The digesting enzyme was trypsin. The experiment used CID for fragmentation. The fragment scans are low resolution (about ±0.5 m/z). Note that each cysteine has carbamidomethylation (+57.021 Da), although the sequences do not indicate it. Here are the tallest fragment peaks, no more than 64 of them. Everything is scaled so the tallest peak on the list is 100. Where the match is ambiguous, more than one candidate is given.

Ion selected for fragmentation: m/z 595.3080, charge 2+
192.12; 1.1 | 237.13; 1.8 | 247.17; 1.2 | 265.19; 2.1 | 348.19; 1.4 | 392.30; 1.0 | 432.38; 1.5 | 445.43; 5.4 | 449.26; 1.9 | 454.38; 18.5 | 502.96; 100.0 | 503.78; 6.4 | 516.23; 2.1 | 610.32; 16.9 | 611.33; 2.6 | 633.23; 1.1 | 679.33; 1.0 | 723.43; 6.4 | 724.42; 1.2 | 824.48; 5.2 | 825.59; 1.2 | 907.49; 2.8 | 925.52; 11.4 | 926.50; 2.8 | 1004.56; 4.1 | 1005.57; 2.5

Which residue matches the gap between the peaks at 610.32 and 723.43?
The gap equals 113.11 and corresponds to leucine or isoleucine (L/I), which has a residue mass of 113.08.

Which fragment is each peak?
392.30 y4, 610.32 y6, 723.43 y7, 824.48 y8, 925.52 y9, 265.19 b2, 907.49 y9-H2O, 454.38 y9-H2O²⁺, 247.17 b2-H2O, 348.19 b3-H2O, 449.26 b4-H2O, 237.13 a2, 611.33 y6 iso1, 724.42 y7 iso1, 825.59 y8 iso1, 926.50 y9 iso1

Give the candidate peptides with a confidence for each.
YTTTIAFTGSK [99%]

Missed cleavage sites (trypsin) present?
It has none.

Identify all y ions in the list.
y4, y6, y7, y8 and y9.